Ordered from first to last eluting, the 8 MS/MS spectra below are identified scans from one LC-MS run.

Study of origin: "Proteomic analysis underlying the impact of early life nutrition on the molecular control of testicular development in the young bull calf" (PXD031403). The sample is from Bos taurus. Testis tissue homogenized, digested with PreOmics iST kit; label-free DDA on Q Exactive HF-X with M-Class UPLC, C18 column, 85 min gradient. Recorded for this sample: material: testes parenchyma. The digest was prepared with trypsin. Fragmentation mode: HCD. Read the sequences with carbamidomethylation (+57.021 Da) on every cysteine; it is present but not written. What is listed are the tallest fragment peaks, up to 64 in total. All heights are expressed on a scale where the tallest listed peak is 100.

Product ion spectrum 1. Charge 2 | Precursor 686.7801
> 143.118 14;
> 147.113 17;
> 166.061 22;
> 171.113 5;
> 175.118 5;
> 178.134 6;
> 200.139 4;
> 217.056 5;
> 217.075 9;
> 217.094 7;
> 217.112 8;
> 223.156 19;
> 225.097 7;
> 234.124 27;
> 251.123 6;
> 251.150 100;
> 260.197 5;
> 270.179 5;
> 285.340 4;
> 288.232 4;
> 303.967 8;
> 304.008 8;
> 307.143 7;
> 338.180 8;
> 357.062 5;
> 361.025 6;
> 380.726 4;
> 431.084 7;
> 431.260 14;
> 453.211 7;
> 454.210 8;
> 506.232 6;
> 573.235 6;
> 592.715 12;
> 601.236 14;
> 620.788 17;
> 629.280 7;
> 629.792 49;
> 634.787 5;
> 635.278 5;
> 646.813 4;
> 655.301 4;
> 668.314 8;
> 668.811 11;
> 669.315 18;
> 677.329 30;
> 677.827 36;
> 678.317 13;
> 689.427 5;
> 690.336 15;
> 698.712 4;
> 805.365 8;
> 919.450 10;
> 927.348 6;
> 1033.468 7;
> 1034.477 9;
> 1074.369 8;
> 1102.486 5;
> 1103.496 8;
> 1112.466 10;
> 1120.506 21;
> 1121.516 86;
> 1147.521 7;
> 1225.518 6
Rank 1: AVQM[Oxidation]DDDQFCK
Estimated probability: 0.90
Fragment ions:
> 143.118 14 "a2";
> 147.113 17 "y1";
> 166.061 22 "?";
> 171.113 5 "b2";
> 175.118 5 "?";
> 178.134 6 "?";
> 200.139 4 "?";
> 217.056 5 "?";
> 217.075 9 "?";
> 217.094 7 "?";
> 217.112 8 "?";
> 223.156 19 "?";
> 225.097 7 "?";
> 234.124 27 "?";
> 251.123 6 "?";
> 251.150 100 "?";
> 260.197 5 "?";
> 270.179 5 "?";
> 285.340 4 "?";
> 288.232 4 "?";
> 303.967 8 "?";
> 304.008 8 "?";
> 307.143 7 "y2";
> 338.180 8 "?";
> 357.062 5 "?";
> 361.025 6 "?";
> 380.726 4 "?";
> 431.084 7 "?";
> 431.260 14 "?";
> 453.211 7 "?";
> 454.210 8 "y3";
> 506.232 6 "?";
> 573.235 6 "?";
> 592.715 12 "y9-H2O²⁺";
> 601.236 14 "?";
> 620.788 17 "?";
> 629.280 7 "?";
> 629.792 49 "?";
> 634.787 5 "?";
> 635.278 5 "?";
> 646.813 4 "?";
> 655.301 4 "?";
> 668.314 8 "?";
> 668.811 11 "?";
> 669.315 18 "?";
> 677.329 30 "?";
> 677.827 36 "?";
> 678.317 13 "?";
> 689.427 5 "?";
> 690.336 15 "?";
> 698.712 4 "?";
> 805.365 8 "?";
> 919.450 10 "?";
> 927.348 6 "y7";
> 1033.468 7 "?";
> 1034.477 9 "?";
> 1074.369 8 "?";
> 1102.486 5 "?";
> 1103.496 8 "?";
> 1112.466 10 "?";
> 1120.506 21 "?";
> 1121.516 86 "?";
> 1147.521 7 "?";
> 1225.518 6 "?"

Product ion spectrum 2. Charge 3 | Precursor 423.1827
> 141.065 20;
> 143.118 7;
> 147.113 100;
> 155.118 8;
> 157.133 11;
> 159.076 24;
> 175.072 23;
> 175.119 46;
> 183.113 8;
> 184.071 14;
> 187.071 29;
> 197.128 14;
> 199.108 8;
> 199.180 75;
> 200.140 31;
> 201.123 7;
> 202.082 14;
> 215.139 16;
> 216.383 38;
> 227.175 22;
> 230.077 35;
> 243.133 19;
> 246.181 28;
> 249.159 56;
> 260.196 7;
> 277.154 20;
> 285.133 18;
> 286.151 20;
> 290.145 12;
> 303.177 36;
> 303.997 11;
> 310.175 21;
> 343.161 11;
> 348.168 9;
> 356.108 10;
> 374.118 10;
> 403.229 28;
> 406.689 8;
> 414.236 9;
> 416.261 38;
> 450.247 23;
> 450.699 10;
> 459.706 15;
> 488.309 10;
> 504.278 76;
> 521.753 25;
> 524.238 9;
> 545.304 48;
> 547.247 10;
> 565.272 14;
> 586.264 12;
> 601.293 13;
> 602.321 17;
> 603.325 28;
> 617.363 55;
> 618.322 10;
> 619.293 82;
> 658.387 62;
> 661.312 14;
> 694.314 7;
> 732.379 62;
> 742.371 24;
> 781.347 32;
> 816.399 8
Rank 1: DSFHSEDFQR
Estimated probability: 0.90
Fragment ions:
> 141.065 20 "?";
> 143.118 7 "?";
> 147.113 100 "?";
> 155.118 8 "?";
> 157.133 11 "?";
> 159.076 24 "?";
> 175.072 23 "a2";
> 175.119 46 "y1";
> 183.113 8 "?";
> 184.071 14 "?";
> 187.071 29 "?";
> 197.128 14 "?";
> 199.108 8 "?";
> 199.180 75 "?";
> 200.140 31 "?";
> 201.123 7 "?";
> 202.082 14 "?";
> 215.139 16 "?";
> 216.383 38 "?";
> 227.175 22 "?";
> 230.077 35 "?";
> 243.133 19 "?";
> 246.181 28 "?";
> 249.159 56 "?";
> 260.196 7 "?";
> 277.154 20 "?";
> 285.133 18 "?";
> 286.151 20 "y2-NH3";
> 290.145 12 "?";
> 303.177 36 "y2";
> 303.997 11 "?";
> 310.175 21 "?";
> 343.161 11 "?";
> 348.168 9 "?";
> 356.108 10 "?";
> 374.118 10 "?";
> 403.229 28 "?";
> 406.689 8 "?";
> 414.236 9 "?";
> 416.261 38 "?";
> 450.247 23 "y3";
> 450.699 10 "y7-H2O²⁺";
> 459.706 15 "y7²⁺";
> 488.309 10 "?";
> 504.278 76 "?";
> 521.753 25 "?";
> 524.238 9 "y8-H2O²⁺";
> 545.304 48 "?";
> 547.247 10 "?";
> 565.272 14 "y4";
> 586.264 12 "?";
> 601.293 13 "?";
> 602.321 17 "?";
> 603.325 28 "?";
> 617.363 55 "?";
> 618.322 10 "?";
> 619.293 82 "?";
> 658.387 62 "?";
> 661.312 14 "?";
> 694.314 7 "y5";
> 732.379 62 "?";
> 742.371 24 "?";
> 781.347 32 "y6";
> 816.399 8 "?"
Probable co-eluting peptide: NDLTLDR [z=2] - 230.077 = b2, 290.145 = y2, 343.161 = b3, 403.229 = y3, 504.278 = y4, 617.363 = y5

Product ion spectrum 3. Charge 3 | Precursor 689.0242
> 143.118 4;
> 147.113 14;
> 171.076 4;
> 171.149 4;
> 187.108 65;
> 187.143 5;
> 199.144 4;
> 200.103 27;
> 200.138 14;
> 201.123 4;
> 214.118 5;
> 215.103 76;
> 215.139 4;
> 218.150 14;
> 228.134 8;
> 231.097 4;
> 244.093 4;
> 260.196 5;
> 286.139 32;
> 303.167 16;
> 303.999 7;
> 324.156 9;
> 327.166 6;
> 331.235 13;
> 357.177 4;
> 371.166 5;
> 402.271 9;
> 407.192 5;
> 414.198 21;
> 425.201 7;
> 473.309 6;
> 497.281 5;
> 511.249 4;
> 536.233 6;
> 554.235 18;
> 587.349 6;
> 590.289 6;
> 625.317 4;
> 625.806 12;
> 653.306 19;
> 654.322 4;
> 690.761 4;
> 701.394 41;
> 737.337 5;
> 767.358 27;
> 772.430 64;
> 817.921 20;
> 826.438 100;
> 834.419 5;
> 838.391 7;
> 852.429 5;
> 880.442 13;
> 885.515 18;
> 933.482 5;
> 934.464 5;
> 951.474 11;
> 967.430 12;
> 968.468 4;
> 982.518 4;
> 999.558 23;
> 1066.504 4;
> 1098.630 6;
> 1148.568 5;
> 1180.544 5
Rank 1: DVAQPPETEVNLANNAALAK
Estimated probability: 0.99
Fragment ions:
> 143.118 4 "?";
> 147.113 14 "y1";
> 171.076 4 "?";
> 171.149 4 "?";
> 187.108 65 "a2";
> 187.143 5 "?";
> 199.144 4 "?";
> 200.103 27 "int(AQ)";
> 200.138 14 "y2-H2O";
> 201.123 4 "y2-NH3";
> 214.118 5 "int(VN)";
> 215.103 76 "b2";
> 215.139 4 "?";
> 218.150 14 "y2";
> 228.134 8 "int(NL)";
> 231.097 4 "int(ET)";
> 244.093 4 "?";
> 260.196 5 "?";
> 286.139 32 "b3";
> 303.167 16 "?";
> 303.999 7 "?";
> 324.156 9 "int(PPE)";
> 327.166 6 "?";
> 331.235 13 "y3";
> 357.177 4 "?";
> 371.166 5 "int(ANNA)";
> 402.271 9 "y4";
> 407.192 5 "?";
> 414.198 21 "b4";
> 425.201 7 "int(PPET)";
> 473.309 6 "y5";
> 497.281 5 "?";
> 511.249 4 "b5";
> 536.233 6 "?";
> 554.235 18 "?";
> 587.349 6 "y6";
> 590.289 6 "b6-H2O";
> 625.317 4 "?";
> 625.806 12 "?";
> 653.306 19 "?";
> 654.322 4 "?";
> 690.761 4 "?";
> 701.394 41 "y7";
> 737.337 5 "b7";
> 767.358 27 "?";
> 772.430 64 "y8";
> 817.921 20 "y16-NH3²⁺";
> 826.438 100 "y16²⁺";
> 834.419 5 "?";
> 838.391 7 "b8";
> 852.429 5 "?";
> 880.442 13 "?";
> 885.515 18 "y9";
> 933.482 5 "?";
> 934.464 5 "?";
> 951.474 11 "?";
> 967.430 12 "b9";
> 968.468 4 "?";
> 982.518 4 "y10-NH3";
> 999.558 23 "y10";
> 1066.504 4 "b10";
> 1098.630 6 "y11";
> 1148.568 5 "?";
> 1180.544 5 "b11"

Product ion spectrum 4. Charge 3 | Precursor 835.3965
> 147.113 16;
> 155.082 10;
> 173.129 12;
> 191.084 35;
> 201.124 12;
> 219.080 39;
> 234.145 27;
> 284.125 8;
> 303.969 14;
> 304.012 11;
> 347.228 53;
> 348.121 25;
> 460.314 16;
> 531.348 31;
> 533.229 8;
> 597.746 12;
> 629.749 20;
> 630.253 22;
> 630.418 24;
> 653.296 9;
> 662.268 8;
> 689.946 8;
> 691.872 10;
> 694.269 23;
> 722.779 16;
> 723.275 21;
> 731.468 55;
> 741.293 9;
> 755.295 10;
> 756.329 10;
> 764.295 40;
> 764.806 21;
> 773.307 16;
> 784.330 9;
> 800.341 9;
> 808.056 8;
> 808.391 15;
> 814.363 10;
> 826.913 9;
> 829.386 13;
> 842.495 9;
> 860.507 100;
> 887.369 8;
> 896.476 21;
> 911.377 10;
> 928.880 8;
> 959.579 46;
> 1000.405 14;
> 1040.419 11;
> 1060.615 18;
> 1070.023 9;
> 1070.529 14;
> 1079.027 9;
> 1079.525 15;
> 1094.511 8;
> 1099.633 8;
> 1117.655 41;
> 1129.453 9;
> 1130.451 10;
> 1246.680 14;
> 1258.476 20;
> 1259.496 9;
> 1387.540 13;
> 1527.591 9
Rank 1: M[Oxidation]AEGLEHTDEEEGTVETVAILSK
Estimated probability: 0.99
Fragment ions:
> 147.113 16 "y1";
> 155.082 10 "b2-CH4SO";
> 173.129 12 "int(TV-CO)";
> 191.084 35 "a2";
> 201.124 12 "int(TV)";
> 219.080 39 "b2";
> 234.145 27 "y2";
> 284.125 8 "b3-CH4SO";
> 303.969 14 "?";
> 304.012 11 "?";
> 347.228 53 "y3";
> 348.121 25 "b3";
> 460.314 16 "y4";
> 531.348 31 "y5";
> 533.229 8 "?";
> 597.746 12 "?";
> 629.749 20 "b11²⁺";
> 630.253 22 "b11²⁺ 13C";
> 630.418 24 "y6";
> 653.296 9 "?";
> 662.268 8 "?";
> 689.946 8 "?";
> 691.872 10 "?";
> 694.269 23 "b12²⁺";
> 722.779 16 "b13²⁺";
> 723.275 21 "b13²⁺ 13C";
> 731.468 55 "y7";
> 741.293 9 "?";
> 755.295 10 "?";
> 756.329 10 "?";
> 764.295 40 "b14-H2O²⁺";
> 764.806 21 "?";
> 773.307 16 "b14²⁺";
> 784.330 9 "b7";
> 800.341 9 "?";
> 808.056 8 "?";
> 808.391 15 "?";
> 814.363 10 "?";
> 826.913 9 "?";
> 829.386 13 "p-H2O³⁺";
> 842.495 9 "y8-H2O";
> 860.507 100 "y8";
> 887.369 8 "b16²⁺";
> 896.476 21 "?";
> 911.377 10 "?";
> 928.880 8 "b17-H2O²⁺";
> 959.579 46 "y9";
> 1000.405 14 "b9";
> 1040.419 11 "?";
> 1060.615 18 "y10";
> 1070.023 9 "y20-H2O²⁺";
> 1070.529 14 "y20-NH3²⁺";
> 1079.027 9 "y20²⁺";
> 1079.525 15 "y20²⁺ 13C";
> 1094.511 8 "?";
> 1099.633 8 "y11-H2O";
> 1117.655 41 "y11";
> 1129.453 9 "b10";
> 1130.451 10 "b10 13C";
> 1246.680 14 "y12";
> 1258.476 20 "b11";
> 1259.496 9 "?";
> 1387.540 13 "b12";
> 1527.591 9 "b14-H2O"

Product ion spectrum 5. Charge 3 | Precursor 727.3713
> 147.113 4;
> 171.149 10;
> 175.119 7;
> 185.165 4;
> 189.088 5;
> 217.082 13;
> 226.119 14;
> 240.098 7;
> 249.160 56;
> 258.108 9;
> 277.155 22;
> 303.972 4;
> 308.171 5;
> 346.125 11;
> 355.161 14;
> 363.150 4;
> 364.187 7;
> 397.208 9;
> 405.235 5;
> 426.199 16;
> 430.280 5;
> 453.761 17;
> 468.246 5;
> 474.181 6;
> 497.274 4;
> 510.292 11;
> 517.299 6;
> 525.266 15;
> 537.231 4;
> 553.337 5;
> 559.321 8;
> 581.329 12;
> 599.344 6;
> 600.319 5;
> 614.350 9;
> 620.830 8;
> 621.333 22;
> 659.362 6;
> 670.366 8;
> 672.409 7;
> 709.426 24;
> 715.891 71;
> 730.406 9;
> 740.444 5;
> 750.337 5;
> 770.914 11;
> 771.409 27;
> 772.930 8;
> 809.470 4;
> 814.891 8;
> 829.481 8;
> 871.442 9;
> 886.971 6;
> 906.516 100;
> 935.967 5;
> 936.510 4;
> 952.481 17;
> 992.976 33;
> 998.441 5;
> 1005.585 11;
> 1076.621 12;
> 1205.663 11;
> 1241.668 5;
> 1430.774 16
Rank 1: LYSEEQPQEAVPHLEAALR
Estimated probability: 0.99
Fragment ions:
> 147.113 4 "?";
> 171.149 10 "?";
> 175.119 7 "y1";
> 185.165 4 "?";
> 189.088 5 "int(SE-CO)";
> 217.082 13 "int(SE)";
> 226.119 14 "int(QP)";
> 240.098 7 "int(EQ-H2O)";
> 249.160 56 "a2";
> 258.108 9 "int(EQ)";
> 277.155 22 "b2";
> 303.972 4 "?";
> 308.171 5 "?";
> 346.125 11 "int(SEE)";
> 355.161 14 "int(EQP)";
> 363.150 4 "?";
> 364.187 7 "b3";
> 397.208 9 "int(EAVP)";
> 405.235 5 "y7²⁺";
> 426.199 16 "int(PQEA)";
> 430.280 5 "y4";
> 453.761 17 "y8²⁺";
> 468.246 5 "?";
> 474.181 6 "int(SEEQ)";
> 497.274 4 "?";
> 510.292 11 "?";
> 517.299 6 "?";
> 525.266 15 "int(PQEAV)";
> 537.231 4 "?";
> 553.337 5 "?";
> 559.321 8 "y5";
> 581.329 12 "?";
> 599.344 6 "?";
> 600.319 5 "?";
> 614.350 9 "?";
> 620.830 8 "?";
> 621.333 22 "?";
> 659.362 6 "?";
> 670.366 8 "?";
> 672.409 7 "y6";
> 709.426 24 "?";
> 715.891 71 "y13²⁺";
> 730.406 9 "?";
> 740.444 5 "?";
> 750.337 5 "b6";
> 770.914 11 "y14-H2O²⁺";
> 771.409 27 "y14-NH3²⁺";
> 772.930 8 "?";
> 809.470 4 "y7";
> 814.891 8 "?";
> 829.481 8 "?";
> 871.442 9 "?";
> 886.971 6 "?";
> 906.516 100 "y8";
> 935.967 5 "?";
> 936.510 4 "?";
> 952.481 17 "y17²⁺";
> 992.976 33 "?";
> 998.441 5 "?";
> 1005.585 11 "y9";
> 1076.621 12 "y10";
> 1205.663 11 "y11";
> 1241.668 5 "?";
> 1430.774 16 "y13"

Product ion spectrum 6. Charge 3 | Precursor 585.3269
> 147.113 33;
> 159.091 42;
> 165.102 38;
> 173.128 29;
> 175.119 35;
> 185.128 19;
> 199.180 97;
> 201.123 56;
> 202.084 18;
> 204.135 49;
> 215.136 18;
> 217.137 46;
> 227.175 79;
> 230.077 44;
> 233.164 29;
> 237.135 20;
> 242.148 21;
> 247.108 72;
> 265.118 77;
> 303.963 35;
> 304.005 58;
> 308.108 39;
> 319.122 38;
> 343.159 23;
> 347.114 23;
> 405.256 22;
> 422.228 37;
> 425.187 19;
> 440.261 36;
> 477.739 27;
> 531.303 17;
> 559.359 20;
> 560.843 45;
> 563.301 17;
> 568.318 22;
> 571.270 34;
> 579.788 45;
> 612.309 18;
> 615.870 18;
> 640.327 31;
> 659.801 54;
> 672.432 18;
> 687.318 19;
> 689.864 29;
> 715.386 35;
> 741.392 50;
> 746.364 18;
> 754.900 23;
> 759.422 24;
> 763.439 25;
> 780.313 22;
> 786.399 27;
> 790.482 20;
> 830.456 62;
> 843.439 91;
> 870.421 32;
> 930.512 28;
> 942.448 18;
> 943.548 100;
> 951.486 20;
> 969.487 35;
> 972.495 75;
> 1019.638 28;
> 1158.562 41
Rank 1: NDLYQTPLHLAVITR
Estimated probability: 0.90
Fragment ions:
> 147.113 33 "?";
> 159.091 42 "?";
> 165.102 38 "?";
> 173.128 29 "?";
> 175.119 35 "y1";
> 185.128 19 "?";
> 199.180 97 "?";
> 201.123 56 "?";
> 202.084 18 "a2";
> 204.135 49 "?";
> 215.136 18 "?";
> 217.137 46 "?";
> 227.175 79 "?";
> 230.077 44 "b2";
> 233.164 29 "?";
> 237.135 20 "?";
> 242.148 21 "?";
> 247.108 72 "?";
> 265.118 77 "?";
> 303.963 35 "?";
> 304.005 58 "?";
> 308.108 39 "?";
> 319.122 38 "?";
> 343.159 23 "b3";
> 347.114 23 "?";
> 405.256 22 "y7²⁺";
> 422.228 37 "?";
> 425.187 19 "?";
> 440.261 36 "?";
> 477.739 27 "?";
> 531.303 17 "?";
> 559.359 20 "y5";
> 560.843 45 "y10²⁺";
> 563.301 17 "?";
> 568.318 22 "?";
> 571.270 34 "?";
> 579.788 45 "?";
> 612.309 18 "?";
> 615.870 18 "y11-H2O²⁺";
> 640.327 31 "?";
> 659.801 54 "?";
> 672.432 18 "y6";
> 687.318 19 "?";
> 689.864 29 "?";
> 715.386 35 "?";
> 741.392 50 "?";
> 746.364 18 "?";
> 754.900 23 "?";
> 759.422 24 "?";
> 763.439 25 "?";
> 780.313 22 "?";
> 786.399 27 "?";
> 790.482 20 "?";
> 830.456 62 "?";
> 843.439 91 "?";
> 870.421 32 "?";
> 930.512 28 "?";
> 942.448 18 "?";
> 943.548 100 "?";
> 951.486 20 "?";
> 969.487 35 "?";
> 972.495 75 "?";
> 1019.638 28 "y9";
> 1158.562 41 "?"

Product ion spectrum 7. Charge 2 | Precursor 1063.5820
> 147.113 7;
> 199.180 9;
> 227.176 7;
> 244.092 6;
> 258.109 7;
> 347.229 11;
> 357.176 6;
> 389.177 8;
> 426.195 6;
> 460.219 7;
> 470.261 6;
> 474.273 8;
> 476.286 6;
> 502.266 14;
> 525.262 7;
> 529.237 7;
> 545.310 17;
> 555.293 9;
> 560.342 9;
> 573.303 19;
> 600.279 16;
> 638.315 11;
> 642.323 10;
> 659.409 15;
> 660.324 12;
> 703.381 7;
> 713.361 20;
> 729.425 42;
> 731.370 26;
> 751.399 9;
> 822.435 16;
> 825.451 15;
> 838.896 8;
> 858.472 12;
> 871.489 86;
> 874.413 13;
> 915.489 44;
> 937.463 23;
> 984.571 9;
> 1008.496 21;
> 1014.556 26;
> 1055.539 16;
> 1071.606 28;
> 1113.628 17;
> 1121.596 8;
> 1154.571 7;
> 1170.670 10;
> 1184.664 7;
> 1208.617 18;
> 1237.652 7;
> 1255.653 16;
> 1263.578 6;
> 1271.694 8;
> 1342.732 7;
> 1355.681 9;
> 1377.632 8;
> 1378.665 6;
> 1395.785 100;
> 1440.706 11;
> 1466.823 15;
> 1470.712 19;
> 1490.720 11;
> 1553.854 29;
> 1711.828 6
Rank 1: APSFGISAPQVSIPDVNVSLK
Estimated probability: 0.99
Fragment ions:
> 147.113 7 "y1";
> 199.180 9 "?";
> 227.176 7 "?";
> 244.092 6 "?";
> 258.109 7 "?";
> 347.229 11 "y3";
> 357.176 6 "?";
> 389.177 8 "?";
> 426.195 6 "int(PDVN)";
> 460.219 7 "b5";
> 470.261 6 "?";
> 474.273 8 "?";
> 476.286 6 "?";
> 502.266 14 "int(PSFGI)";
> 525.262 7 "?";
> 529.237 7 "?";
> 545.310 17 "a6";
> 555.293 9 "b6-H2O";
> 560.342 9 "y5";
> 573.303 19 "b6";
> 600.279 16 "?";
> 638.315 11 "?";
> 642.323 10 "b7-H2O";
> 659.409 15 "y6";
> 660.324 12 "?";
> 703.381 7 "a8";
> 713.361 20 "b8-H2O";
> 729.425 42 "?";
> 731.370 26 "b8";
> 751.399 9 "?";
> 822.435 16 "?";
> 825.451 15 "y16-NH3²⁺";
> 838.896 8 "?";
> 858.472 12 "?";
> 871.489 86 "y8";
> 874.413 13 "?";
> 915.489 44 "?";
> 937.463 23 "?";
> 984.571 9 "y9";
> 1008.496 21 "?";
> 1014.556 26 "?";
> 1055.539 16 "?";
> 1071.606 28 "y10";
> 1113.628 17 "?";
> 1121.596 8 "?";
> 1154.571 7 "?";
> 1170.670 10 "y11";
> 1184.664 7 "?";
> 1208.617 18 "?";
> 1237.652 7 "b13-H2O";
> 1255.653 16 "?";
> 1263.578 6 "?";
> 1271.694 8 "?";
> 1342.732 7 "?";
> 1355.681 9 "?";
> 1377.632 8 "?";
> 1378.665 6 "?";
> 1395.785 100 "y13";
> 1440.706 11 "?";
> 1466.823 15 "y14";
> 1470.712 19 "?";
> 1490.720 11 "?";
> 1553.854 29 "y15";
> 1711.828 6 "?"
Probable co-eluting peptide: ILTVEDHYYEGGIGEAVASAVVGEPGVTVTR [z=3] - 227.176 = b2, 729.425 = y7, 858.472 = y8, 915.489 = y9, 1014.556 = y10, 1113.628 = y11, 1184.664 = y12, 1271.694 = y13, 1342.732 = y14, 1377.632 = b12, 1490.720 = b13

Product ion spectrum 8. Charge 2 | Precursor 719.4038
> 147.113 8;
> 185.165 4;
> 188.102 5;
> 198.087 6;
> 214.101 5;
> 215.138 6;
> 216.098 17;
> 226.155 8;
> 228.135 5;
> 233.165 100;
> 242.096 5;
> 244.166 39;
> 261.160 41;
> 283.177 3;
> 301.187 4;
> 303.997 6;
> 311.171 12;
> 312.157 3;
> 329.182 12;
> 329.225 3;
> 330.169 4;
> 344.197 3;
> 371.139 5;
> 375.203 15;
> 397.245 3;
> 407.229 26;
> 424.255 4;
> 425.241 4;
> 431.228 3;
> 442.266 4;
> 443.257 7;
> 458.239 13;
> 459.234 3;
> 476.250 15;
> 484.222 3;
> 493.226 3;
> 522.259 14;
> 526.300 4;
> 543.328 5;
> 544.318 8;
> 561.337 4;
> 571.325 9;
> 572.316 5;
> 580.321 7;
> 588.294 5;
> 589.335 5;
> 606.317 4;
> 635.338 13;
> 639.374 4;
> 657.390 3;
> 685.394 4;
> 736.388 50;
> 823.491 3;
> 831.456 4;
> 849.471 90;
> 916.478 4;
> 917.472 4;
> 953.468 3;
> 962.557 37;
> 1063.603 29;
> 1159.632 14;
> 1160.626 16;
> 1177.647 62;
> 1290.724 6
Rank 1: FLNTLLTLDYPK
Estimated probability: 0.99
Fragment ions:
> 147.113 8 "y1";
> 185.165 4 "?";
> 188.102 5 "int(NT-CO)";
> 198.087 6 "int(NT-H2O)";
> 214.101 5 "?";
> 215.138 6 "int(TL)";
> 216.098 17 "int(NT)";
> 226.155 8 "y2-H2O";
> 228.135 5 "int(LN)";
> 233.165 100 "a2";
> 242.096 5 "?";
> 244.166 39 "y2";
> 261.160 41 "b2";
> 283.177 3 "?";
> 301.187 4 "?";
> 303.997 6 "?";
> 311.171 12 "int(LNT-H2O)";
> 312.157 3 "int(TLD-H2O)";
> 329.182 12 "int(LNT)";
> 329.225 3 "?";
> 330.169 4 "int(TLD)";
> 344.197 3 "?";
> 371.139 5 "?";
> 375.203 15 "b3";
> 397.245 3 "?";
> 407.229 26 "y3";
> 424.255 4 "?";
> 425.241 4 "y7²⁺";
> 431.228 3 "?";
> 442.266 4 "int(LNTL)";
> 443.257 7 "?";
> 458.239 13 "b4-H2O";
> 459.234 3 "?";
> 476.250 15 "b4";
> 484.222 3 "?";
> 493.226 3 "int(TLDY)";
> 522.259 14 "y4";
> 526.300 4 "?";
> 543.328 5 "?";
> 544.318 8 "?";
> 561.337 4 "a5";
> 571.325 9 "b5-H2O";
> 572.316 5 "?";
> 580.321 7 "y10-H2O²⁺";
> 588.294 5 "?";
> 589.335 5 "b5";
> 606.317 4 "?";
> 635.338 13 "y5";
> 639.374 4 "?";
> 657.390 3 "?";
> 685.394 4 "b6-NH3";
> 736.388 50 "y6";
> 823.491 3 "?";
> 831.456 4 "y7-H2O";
> 849.471 90 "y7";
> 916.478 4 "?";
> 917.472 4 "?";
> 953.468 3 "?";
> 962.557 37 "y8";
> 1063.603 29 "y9";
> 1159.632 14 "y10-H2O";
> 1160.626 16 "y10-NH3";
> 1177.647 62 "y10";
> 1290.724 6 "y11"